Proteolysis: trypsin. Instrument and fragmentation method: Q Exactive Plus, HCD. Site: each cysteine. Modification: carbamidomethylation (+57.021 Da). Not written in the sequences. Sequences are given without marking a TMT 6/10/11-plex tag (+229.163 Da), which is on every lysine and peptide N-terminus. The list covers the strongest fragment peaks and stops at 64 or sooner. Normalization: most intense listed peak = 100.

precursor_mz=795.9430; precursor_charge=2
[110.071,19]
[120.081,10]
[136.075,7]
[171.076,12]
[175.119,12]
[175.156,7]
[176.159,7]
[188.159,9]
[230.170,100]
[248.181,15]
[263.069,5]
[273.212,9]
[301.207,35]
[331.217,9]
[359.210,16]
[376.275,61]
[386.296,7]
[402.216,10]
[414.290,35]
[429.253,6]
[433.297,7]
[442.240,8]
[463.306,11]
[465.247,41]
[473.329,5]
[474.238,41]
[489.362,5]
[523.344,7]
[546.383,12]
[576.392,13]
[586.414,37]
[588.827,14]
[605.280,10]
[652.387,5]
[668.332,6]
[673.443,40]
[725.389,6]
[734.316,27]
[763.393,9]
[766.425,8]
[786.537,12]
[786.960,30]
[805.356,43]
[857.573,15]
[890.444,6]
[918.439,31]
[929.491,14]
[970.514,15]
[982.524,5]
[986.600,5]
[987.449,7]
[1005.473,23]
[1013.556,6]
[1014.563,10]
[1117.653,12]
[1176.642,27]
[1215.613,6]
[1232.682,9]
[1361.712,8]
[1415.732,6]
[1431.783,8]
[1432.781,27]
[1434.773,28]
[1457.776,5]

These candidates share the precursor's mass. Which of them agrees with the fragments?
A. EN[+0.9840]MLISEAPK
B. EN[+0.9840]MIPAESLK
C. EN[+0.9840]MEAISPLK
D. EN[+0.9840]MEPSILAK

Answer C: EN[+0.9840]MEAISPLK. Matched b and y fragment ions: 9 for A, 10 for B, 17 for C and 10 for D.

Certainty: 99%
Assignments: 376.275 y1; 489.362 y2; 586.414 y3; 673.443 y4; 786.537 y5; 857.573 y6; 986.600 y7; 1117.653 y8; 1232.682 y9; 359.210 b1; 474.238 b2; 605.280 b3; 734.316 b4; 805.356 b5; 918.439 b6; 1005.473 b7; 1215.613 b9; 987.449 b7-H2O; 331.217 a1; 890.444 a6; 230.170 intact tag